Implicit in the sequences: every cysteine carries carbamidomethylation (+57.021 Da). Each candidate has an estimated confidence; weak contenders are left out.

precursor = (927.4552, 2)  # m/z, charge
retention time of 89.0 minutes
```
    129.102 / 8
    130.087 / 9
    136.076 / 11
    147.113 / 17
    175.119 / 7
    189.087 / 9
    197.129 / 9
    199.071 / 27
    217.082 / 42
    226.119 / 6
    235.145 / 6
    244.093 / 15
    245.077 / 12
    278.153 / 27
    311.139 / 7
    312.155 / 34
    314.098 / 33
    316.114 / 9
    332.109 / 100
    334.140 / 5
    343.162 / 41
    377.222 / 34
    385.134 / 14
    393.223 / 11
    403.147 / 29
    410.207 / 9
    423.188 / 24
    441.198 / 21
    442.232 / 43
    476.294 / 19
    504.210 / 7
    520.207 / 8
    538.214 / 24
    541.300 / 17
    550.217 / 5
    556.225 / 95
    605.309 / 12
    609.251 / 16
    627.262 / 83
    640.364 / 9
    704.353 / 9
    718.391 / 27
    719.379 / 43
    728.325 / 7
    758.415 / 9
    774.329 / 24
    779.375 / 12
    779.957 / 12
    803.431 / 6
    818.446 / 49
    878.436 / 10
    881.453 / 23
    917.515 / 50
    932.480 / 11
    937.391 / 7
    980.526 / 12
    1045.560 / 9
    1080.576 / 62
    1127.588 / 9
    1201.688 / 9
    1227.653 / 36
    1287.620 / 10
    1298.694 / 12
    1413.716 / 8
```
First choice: [Gln->pyro-Glu]-QISEDAFYVVNEVVMK
Probability correct: 0.99
Modified residues: cyclisation to pyroglutamate on the N-terminus
Precursor error: +2.2 ppm
Explained intensity: 80%
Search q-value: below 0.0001
Measured neutral mass: 1852.896 Da
Order taken from the database: Q1-S3, N11-E12
Ions assigned:
y1+: 147.11
y2+: 278.15
y3+: 377.22
y4+: 476.29
y6+: 719.38
y7+: 818.45
y8+: 917.52
y9+: 1080.58
y10+: 1227.65
y11+: 1298.69
y12+: 1413.72
b3+: 312.16
b4+: 441.20
b5+: 556.23
b6+: 627.26
b7+: 774.33
b8+: 937.39
y1-H2O+: 129.10
y1-NH3+: 130.09
b4-H2O+: 423.19
b5-H2O+: 538.21
b6-H2O+: 609.25
a2+: 197.13
internal SE-CO: 189.09
internal SE-H2O: 199.07
internal SE: 217.08
internal NE: 244.09
internal ED: 245.08
internal FY: 311.14
internal SED-H2O: 314.10
internal EDA: 316.11
internal SED: 332.11
internal DAF: 334.14
internal VNE: 343.16
internal SEDA: 403.15
internal FYV: 410.21
internal VVNE: 442.23
immonium Y: 136.08

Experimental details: enzyme=trypsin. Precursor fragmentation: HCD.